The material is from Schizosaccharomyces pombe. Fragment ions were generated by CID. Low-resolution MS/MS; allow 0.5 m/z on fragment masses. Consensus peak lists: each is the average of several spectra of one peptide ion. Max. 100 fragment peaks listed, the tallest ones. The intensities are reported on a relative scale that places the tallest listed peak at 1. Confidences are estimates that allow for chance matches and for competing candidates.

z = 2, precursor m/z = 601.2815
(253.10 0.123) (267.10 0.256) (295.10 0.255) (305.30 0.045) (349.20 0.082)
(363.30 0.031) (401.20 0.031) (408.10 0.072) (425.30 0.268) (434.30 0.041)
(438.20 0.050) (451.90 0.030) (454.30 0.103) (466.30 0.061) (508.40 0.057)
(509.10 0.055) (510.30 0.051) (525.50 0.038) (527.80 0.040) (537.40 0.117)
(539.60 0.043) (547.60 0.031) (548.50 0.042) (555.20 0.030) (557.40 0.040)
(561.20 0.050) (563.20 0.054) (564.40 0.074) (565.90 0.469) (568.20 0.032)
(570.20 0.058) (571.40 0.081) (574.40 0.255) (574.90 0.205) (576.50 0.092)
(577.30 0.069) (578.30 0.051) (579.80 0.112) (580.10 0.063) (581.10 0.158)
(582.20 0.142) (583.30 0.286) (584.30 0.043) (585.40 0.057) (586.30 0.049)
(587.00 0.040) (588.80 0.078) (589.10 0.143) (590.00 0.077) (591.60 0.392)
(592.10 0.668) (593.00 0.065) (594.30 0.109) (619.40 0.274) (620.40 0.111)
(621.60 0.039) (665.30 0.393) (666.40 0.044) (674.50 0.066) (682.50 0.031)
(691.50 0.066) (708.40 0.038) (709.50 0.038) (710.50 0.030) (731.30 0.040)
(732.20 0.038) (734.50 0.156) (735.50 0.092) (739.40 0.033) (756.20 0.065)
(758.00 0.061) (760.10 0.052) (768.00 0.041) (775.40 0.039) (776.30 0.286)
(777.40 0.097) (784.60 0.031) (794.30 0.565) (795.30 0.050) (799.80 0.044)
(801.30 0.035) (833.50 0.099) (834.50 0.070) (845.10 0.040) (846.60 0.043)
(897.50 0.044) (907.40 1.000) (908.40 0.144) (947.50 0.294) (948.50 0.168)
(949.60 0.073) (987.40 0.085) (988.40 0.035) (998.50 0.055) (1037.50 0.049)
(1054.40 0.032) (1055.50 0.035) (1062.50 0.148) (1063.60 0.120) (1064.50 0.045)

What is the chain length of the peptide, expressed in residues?
10 residues long.

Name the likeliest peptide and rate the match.
FFLEAC[+57.0215]ETGK (very strong)

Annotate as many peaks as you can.
y8	907.40
precursor-H2O++	592.10
y7	794.30
y6	665.30
y7-H2O	776.30
a2	267.10
b2	295.10
y8 isotope	908.40
b4	537.40
y5	594.30
y8++	454.30
y7-H2O isotope	777.40
b8	998.50
y7 isotope	795.30
y3	305.30
b7	897.50
y6 isotope	666.40
y4	434.30
b9	1055.50
y9	1054.40

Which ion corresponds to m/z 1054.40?
Peak m/z 1054.40 -> y9: the last 9 residues (FLEACETGK), charge 1+.

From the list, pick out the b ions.
b2, b4, b7, b8 and b9.

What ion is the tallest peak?
The ion y8 gives the peak at m/z 907.40; it corresponds to the last 8 residues (LEACETGK), charge 1+.

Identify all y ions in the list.
y3, y4, y5, y6, y7, y8 and y9.